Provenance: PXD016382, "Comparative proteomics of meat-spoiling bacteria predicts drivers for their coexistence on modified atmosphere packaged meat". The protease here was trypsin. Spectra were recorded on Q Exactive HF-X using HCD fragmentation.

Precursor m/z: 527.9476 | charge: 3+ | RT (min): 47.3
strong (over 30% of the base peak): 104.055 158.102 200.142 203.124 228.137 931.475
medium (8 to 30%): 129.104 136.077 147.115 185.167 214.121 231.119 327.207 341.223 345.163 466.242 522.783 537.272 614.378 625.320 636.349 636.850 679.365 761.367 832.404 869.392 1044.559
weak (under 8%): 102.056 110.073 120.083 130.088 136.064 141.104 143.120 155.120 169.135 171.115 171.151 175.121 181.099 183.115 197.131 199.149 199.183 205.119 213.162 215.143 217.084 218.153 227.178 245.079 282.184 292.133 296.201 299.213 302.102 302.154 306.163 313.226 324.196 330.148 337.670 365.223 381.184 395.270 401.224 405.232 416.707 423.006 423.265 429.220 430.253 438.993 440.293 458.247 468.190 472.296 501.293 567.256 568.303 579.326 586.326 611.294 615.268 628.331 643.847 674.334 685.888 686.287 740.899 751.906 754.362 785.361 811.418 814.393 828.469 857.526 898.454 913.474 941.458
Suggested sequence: KAVAMLVDEGYVMR (99%)
Modifications: none
Backbone bonds with an ion: 11 of 13
Residues whose order the peaks leave open: K1-A2, A4-M5
Annotation: 175.12 y1 | 306.16 y2 | 405.23 y3 | 568.30 y4 | 625.32 y5 | 754.36 y6 | 869.39 y7 | 200.14 b2 | 299.21 b3 | 501.29 b5 | 614.38 b6 | 828.47 b8 | 183.12 b2-17 | 282.18 b3-17 | 141.10 b3-18^2+ | 102.06 imm. E | 104.06 imm. M | 136.08 imm. Y